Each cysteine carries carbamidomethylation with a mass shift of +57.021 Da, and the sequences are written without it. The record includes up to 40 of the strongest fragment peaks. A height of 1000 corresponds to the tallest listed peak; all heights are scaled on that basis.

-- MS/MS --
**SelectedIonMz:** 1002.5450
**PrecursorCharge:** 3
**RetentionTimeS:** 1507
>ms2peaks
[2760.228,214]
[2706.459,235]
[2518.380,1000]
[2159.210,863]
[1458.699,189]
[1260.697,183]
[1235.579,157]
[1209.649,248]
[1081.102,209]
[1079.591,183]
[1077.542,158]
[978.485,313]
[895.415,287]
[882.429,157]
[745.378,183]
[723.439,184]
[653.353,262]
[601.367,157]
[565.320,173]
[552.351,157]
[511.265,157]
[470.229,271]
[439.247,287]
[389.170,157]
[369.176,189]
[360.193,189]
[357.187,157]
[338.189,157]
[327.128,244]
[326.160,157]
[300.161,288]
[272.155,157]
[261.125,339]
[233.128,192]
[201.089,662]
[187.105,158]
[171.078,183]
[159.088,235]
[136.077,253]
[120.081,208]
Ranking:
1) AEVSTPYVPVELIGDDKIEQVVLQHVK [60%]
2) another sequence or form [40%]
Peak labels: 136.077 is imm. Y, 201.089 is b2, 233.128 is int(PY-CO), 261.125 is int(PY), 272.155 is a3, 300.161 is b3, 360.193 is int(PYV), 369.176 is b4-H2O, 470.229 is b5-H2O, 723.439 is y6, 2159.210 is y19, 2518.380 is y22, 2706.459 is y24

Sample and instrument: Sample from Bacillus thuringiensis. Enzyme used for proteolysis: trypsin. The instrument in this experiment was TripleTOF 6600.